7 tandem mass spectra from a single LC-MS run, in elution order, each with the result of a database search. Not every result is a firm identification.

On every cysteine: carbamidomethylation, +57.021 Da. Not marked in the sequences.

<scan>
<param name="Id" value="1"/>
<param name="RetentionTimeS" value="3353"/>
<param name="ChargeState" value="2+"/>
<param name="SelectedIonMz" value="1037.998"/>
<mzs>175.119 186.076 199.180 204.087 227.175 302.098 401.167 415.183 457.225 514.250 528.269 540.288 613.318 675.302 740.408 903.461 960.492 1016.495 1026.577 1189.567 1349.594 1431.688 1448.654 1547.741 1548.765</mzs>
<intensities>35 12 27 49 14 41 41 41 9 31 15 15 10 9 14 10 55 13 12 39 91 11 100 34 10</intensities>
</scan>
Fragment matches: 175.119 [y1]; 540.288 [y4]; 740.408 [y6]; 903.461 [y7]; 960.492 [y8]; 1189.567 [y10]; 1349.594 [y11]; 675.302 [y11^2+]; 1448.654 [y12]; 1547.741 [y13]; 227.175 [b2]; 457.225 [b4]; 528.269 [b5]; 199.180 [a2]; 302.098 [int. DDA]; 401.167 [int. DDAV]; 415.183 [int. IDDA]
Sequence: IIDDAVVCNDGYSLHVER, near certain, 99%
Elemental formula: C88H139N25O31S

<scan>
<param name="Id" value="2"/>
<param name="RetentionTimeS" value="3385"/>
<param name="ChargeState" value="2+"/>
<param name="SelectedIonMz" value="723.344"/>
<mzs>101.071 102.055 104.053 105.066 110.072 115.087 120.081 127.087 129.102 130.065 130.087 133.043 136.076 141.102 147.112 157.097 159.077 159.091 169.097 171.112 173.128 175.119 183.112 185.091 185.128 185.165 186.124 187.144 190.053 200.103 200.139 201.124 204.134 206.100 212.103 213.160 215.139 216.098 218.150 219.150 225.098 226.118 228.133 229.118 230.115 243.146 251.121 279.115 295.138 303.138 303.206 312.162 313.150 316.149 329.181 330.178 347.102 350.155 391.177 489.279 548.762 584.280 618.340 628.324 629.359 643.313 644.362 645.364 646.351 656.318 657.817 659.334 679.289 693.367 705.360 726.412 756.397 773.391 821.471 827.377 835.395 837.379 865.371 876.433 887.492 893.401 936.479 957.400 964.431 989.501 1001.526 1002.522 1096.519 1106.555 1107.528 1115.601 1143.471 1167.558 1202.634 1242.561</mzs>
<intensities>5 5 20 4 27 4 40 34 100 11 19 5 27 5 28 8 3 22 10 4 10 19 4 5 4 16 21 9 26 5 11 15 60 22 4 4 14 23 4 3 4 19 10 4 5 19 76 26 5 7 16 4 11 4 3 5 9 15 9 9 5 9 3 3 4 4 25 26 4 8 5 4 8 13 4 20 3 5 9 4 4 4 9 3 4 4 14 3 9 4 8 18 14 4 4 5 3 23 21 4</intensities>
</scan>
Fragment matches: 147.112 [y1]; 204.134 [y2]; 303.206 [y3]; 489.279 [y4]; 693.367 [y6]; 821.471 [y7]; 936.479 [y8]; 1096.519 [y9]; 548.762 [y9^2+]; 1167.558 [y10]; 584.280 [y10^2+]; 657.817 [y11^2+]; 279.115 [b2]; 350.155 [b3]; 957.400 [b8]; 1143.471 [b9]; 1242.561 [b10]; 129.102 [y1-H2O]; 130.087 [y1-NH3]; 186.124 [y2-H2O]; 251.121 [a2]; 347.102 [int. ACD]; 391.177 [int. GFW]; 104.053 [M immonium]; 120.081 [F immonium]; 133.043 [C(cam) immonium]; 159.091 [W immonium]
Sequence: MFACDKGFWVGK, very likely, 90%
Elemental formula: C67H96N16O16S2

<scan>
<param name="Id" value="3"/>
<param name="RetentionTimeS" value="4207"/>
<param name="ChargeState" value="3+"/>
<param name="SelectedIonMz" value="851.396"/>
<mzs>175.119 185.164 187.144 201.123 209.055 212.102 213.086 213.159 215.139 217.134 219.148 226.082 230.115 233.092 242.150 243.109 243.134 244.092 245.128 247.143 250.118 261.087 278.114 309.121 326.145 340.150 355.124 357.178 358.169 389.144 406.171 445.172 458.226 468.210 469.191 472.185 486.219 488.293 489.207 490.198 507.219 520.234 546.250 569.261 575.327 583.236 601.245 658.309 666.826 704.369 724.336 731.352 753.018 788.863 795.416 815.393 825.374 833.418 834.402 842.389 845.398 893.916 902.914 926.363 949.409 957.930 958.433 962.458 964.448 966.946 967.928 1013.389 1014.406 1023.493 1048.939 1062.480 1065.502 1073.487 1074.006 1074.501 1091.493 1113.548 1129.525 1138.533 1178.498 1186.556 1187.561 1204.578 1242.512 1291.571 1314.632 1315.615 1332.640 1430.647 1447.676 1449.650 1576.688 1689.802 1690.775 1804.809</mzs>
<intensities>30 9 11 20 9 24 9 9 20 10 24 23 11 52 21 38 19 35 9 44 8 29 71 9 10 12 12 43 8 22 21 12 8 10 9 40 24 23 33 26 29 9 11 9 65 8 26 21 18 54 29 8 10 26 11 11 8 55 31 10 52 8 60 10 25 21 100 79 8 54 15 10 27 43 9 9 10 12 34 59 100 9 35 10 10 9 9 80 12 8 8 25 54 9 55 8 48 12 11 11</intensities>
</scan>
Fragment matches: 488.293 [y4]; 575.327 [y5]; 704.369 [y6]; 833.418 [y7]; 962.458 [y8]; 1091.493 [y9]; 546.250 [y9^2+]; 1204.578 [y10]; 1332.640 [y11]; 666.826 [y11^2+]; 1447.676 [y12]; 724.336 [y12^2+]; 1576.688 [y13]; 788.863 [y13^2+]; 1689.802 [y14]; 845.398 [y14^2+]; 1804.809 [y15]; 902.914 [y15^2+]; 966.946 [y16^2+]; 1023.493 [y17^2+]; 1074.006 [y18^2+]; 278.114 [b2]; 406.171 [b3]; 507.219 [b4]; 815.393 [y7-H2O]; 1073.487 [y9-H2O]; 1186.556 [y10-H2O]; 1187.561 [y10-NH3]; 1314.632 [y11-H2O]; 1315.615 [y11-NH3]; 658.309 [y11-NH3^2+]; 1430.647 [y12-NH3]; 893.916 [y15-H2O^2+]; 957.930 [y16-H2O^2+]; 958.433 [y16-NH3^2+]; 1065.502 [y18-NH3^2+]; 1129.525 [y19-NH3^2+]; 261.087 [b2-NH3]; 389.144 [b3-NH3]; 489.207 [b4-H2O]; 490.198 [b4-NH3]; 250.118 [a2]; 187.144 [int. TI-CO]; 212.102 [int. QT-H2O]; 215.139 [int. TI]; 230.115 [int. QT]; 242.150 [int. IQ]; 243.109 [int. NQ]; 243.134 [int. LE]; 244.092 [int. QD]; 357.178 [int. IQD]; 458.226 [int. TIQD]; 486.219 [int. QDLE]; 1074.501 [y18^2+ M+1]
Sequence: YNQTIQDLEDQLEEEESGRQK, near certain, 99%
Elemental formula: C105H166N30O44

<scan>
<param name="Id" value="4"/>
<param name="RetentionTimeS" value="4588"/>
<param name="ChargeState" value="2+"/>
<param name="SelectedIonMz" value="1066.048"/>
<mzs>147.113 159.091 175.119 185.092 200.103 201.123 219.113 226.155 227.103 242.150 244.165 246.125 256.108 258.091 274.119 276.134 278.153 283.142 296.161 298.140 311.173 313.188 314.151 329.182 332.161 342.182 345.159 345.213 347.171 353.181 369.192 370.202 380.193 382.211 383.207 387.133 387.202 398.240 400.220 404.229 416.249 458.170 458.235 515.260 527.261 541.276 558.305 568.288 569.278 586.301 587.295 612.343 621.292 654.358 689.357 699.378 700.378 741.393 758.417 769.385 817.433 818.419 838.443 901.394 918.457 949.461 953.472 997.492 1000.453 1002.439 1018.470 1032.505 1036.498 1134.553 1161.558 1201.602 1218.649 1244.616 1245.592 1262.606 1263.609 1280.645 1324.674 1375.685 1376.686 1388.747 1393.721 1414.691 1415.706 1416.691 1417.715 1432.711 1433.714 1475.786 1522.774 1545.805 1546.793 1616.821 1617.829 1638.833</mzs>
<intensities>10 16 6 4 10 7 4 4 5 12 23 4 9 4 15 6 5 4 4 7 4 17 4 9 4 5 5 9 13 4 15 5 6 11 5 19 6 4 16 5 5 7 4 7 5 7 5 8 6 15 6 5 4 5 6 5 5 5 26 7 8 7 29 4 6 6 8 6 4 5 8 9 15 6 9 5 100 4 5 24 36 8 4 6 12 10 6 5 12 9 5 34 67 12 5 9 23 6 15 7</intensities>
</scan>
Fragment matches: 147.113 [y1]; 244.165 [y2]; 345.213 [y3]; 416.249 [y4]; 689.357 [y6]; 817.433 [y8]; 1032.505 [y10]; 1161.558 [y11]; 1262.606 [y12]; 1375.685 [y13]; 1432.711 [y14]; 1545.805 [y15]; 1616.821 [y16]; 274.119 [b2]; 387.202 [b3]; 515.260 [b4]; 586.301 [b5]; 699.378 [b6]; 226.155 [y2-H2O]; 398.240 [y4-H2O]; 1245.592 [y12-NH3]; 1414.691 [y14-H2O]; 256.108 [b2-H2O]; 369.192 [b3-H2O]; 568.288 [b5-H2O]; 569.278 [b5-NH3]; 246.125 [a2]; 558.305 [a5]; 242.150 [int. AIG]; 311.173 [int. SIQ-H2O]; 313.188 [int. IQA]; 329.182 [int. SIQ]; 345.159 [int. ACI]; 400.220 [int. SIQA]; 159.091 [W immonium]; 1263.609 [y12 M+1]
Sequence: WSIQAIGITENTGACIATPK, toss-up, 50%; WSLQAIGITENTGACIATPK, toss-up, 50%

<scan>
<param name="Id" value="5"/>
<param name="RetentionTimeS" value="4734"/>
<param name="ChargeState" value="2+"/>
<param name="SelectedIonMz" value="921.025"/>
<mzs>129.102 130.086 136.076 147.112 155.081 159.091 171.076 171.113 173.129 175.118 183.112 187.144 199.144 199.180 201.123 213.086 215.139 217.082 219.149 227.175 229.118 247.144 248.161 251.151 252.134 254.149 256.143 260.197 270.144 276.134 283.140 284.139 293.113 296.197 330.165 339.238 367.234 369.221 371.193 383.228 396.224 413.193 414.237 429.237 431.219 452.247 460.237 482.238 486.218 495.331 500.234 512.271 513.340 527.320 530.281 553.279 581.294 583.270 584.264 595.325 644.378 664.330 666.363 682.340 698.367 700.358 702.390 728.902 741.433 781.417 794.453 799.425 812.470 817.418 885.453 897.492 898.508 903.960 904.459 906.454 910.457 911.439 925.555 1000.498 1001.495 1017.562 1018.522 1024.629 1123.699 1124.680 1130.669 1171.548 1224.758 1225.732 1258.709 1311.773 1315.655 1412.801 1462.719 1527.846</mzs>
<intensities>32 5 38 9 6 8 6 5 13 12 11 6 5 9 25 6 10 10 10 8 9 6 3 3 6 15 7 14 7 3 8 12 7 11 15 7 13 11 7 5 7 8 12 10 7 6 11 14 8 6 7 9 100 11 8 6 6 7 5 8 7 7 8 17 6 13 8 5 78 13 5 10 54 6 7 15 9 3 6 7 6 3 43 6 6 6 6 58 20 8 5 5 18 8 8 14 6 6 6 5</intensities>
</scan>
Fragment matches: 147.112 [y1]; 260.197 [y2]; 513.340 [y5]; 644.378 [y6]; 741.433 [y7]; 812.470 [y8]; 925.555 [y9]; 1024.629 [y10]; 1123.699 [y11]; 1224.758 [y12]; 1311.773 [y13]; 1412.801 [y14]; 1527.846 [y15]; 201.123 [b2]; 429.237 [b4]; 530.281 [b5]; 817.418 [b8]; 129.102 [y1-H2O]; 130.086 [y1-NH3]; 183.112 [b2-H2O]; 296.197 [b3-H2O]; 512.271 [b5-H2O]; 700.358 [b7-H2O]; 799.425 [b8-H2O]; 173.129 [a2]; 155.081 [int. PG]; 187.144 [int. TL-CO]; 199.144 [int. VV]; 215.139 [int. TL]; 217.082 [int. DT]; 229.118 [int. LD]; 254.149 [int. PGV]; 330.165 [int. TLD]; 367.234 [int. PGVL]; 595.325 [int. PMPGVL]
Sequence: VTLDTSTVVLAPMPGVLK, near certain, 99%
Elemental formula: C83H145N19O25S

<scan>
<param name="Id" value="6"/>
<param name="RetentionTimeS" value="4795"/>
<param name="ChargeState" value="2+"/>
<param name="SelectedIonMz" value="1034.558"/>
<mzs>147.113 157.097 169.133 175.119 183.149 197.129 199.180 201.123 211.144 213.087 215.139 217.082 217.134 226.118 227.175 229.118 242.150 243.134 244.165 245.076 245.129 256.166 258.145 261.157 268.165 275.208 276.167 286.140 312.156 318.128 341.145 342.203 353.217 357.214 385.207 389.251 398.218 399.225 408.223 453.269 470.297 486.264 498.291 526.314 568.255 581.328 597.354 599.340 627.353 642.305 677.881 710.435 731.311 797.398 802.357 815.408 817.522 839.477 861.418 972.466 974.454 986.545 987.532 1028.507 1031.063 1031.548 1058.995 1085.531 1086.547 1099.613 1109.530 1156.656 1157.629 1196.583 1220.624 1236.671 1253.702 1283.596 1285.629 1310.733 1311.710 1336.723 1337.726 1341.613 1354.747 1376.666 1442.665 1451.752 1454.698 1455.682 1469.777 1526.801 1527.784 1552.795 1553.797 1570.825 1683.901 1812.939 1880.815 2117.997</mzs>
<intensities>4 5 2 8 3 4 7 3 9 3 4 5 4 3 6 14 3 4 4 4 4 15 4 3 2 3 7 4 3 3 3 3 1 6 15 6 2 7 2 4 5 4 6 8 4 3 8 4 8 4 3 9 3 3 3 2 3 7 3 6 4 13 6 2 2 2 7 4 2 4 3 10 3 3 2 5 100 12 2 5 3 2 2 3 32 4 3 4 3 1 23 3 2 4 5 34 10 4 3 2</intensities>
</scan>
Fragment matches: 175.119 [y1]; 276.167 [y2]; 389.251 [y3]; 526.314 [y4]; 597.354 [y5]; 710.435 [y6]; 839.477 [y7]; 986.545 [y8]; 1099.613 [y9]; 1156.656 [y10]; 1253.702 [y11]; 627.353 [y11^2+]; 1354.747 [y12]; 677.881 [y12^2+]; 1469.777 [y13]; 1570.825 [y14]; 1683.901 [y15]; 1812.939 [y16]; 157.097 [b2]; 256.166 [b3]; 385.207 [b4]; 498.291 [b5]; 599.340 [b6]; 815.408 [b8]; 1236.671 [y11-NH3]; 1336.723 [y12-H2O]; 1337.726 [y12-NH3]; 1451.752 [y13-H2O]; 1552.795 [y14-H2O]; 1553.797 [y14-NH3]; 581.328 [b6-H2O]; 797.398 [b8-H2O]; 357.214 [a4]; 470.297 [a5]; 197.129 [int. LT-H2O]; 201.123 [int. VE-CO]; 215.139 [int. LT]; 217.082 [int. TD]; 229.118 [int. VE]; 243.134 [int. EL]; 268.165 [int. PGL]; 318.128 [int. TDT]; 342.203 [int. VEL]
Sequence: GVVELTDTPGLFELAHLTR, near certain, 99%
Elemental formula: C93H150N24O29

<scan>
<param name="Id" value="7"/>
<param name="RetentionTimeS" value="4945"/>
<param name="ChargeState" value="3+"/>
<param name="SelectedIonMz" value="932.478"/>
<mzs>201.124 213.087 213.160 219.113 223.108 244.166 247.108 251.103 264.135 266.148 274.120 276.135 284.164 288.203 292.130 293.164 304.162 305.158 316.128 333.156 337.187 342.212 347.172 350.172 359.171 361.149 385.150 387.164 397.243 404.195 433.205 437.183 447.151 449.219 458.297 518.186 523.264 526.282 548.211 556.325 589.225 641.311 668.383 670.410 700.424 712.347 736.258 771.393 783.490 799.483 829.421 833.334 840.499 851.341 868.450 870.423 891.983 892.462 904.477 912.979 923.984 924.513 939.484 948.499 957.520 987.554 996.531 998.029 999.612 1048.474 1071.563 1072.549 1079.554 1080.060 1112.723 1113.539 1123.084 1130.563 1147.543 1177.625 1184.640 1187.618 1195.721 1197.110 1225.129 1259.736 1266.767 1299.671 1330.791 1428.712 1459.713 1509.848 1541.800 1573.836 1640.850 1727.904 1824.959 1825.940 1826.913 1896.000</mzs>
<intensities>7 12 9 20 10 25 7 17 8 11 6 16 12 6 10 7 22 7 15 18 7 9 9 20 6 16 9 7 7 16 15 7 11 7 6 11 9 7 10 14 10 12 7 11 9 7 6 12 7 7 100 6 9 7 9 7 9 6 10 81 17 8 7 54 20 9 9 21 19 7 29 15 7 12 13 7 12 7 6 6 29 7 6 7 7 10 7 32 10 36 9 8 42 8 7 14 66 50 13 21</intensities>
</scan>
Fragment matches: 304.162 [y2]; 433.205 [y3]; 829.421 [y6]; 957.520 [y7]; 1071.563 [y8]; 1184.640 [y9]; 1299.671 [y10]; 1428.712 [y11]; 1541.800 [y12]; 771.393 [y12^2+]; 1640.850 [y13]; 1727.904 [y14]; 1824.959 [y15]; 912.979 [y15^2+]; 1896.000 [y16]; 948.499 [y16^2+]; 998.029 [y17^2+]; 1079.554 [y18^2+]; 1123.084 [y19^2+]; 1225.129 [y21^2+]; 219.113 [b2]; 347.172 [b3]; 404.195 [b4]; 904.477 [y15-NH3^2+]; 939.484 [y16-H2O^2+]; 1187.618 [y20-H2O^2+]; 387.164 [b4-NH3]; 213.160 [int. VL]; 223.108 [int. SY-CO]; 251.103 [int. SY]; 274.120 [int. GFS-H2O]; 276.135 [int. FQ]; 292.130 [int. GFS]; 333.156 [int. FQG]; 350.172 [int. SYV]; 397.243 [int. PSVL]; 526.282 [int. NKPW]; 641.311 [int. PSVLED]; 1080.060 [y18^2+ M+1]
Sequence: AFQGFSYVAPSVLEDLNKPWIEER, very likely, 90%
Elemental formula: C130H191N31O38

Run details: The biological material was derived from Dreissena polymorpha. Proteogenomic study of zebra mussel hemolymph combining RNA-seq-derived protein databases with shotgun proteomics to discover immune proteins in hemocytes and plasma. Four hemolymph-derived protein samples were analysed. Enzymatic digestion was performed using trypsin. Note that the instrument was Q Exactive.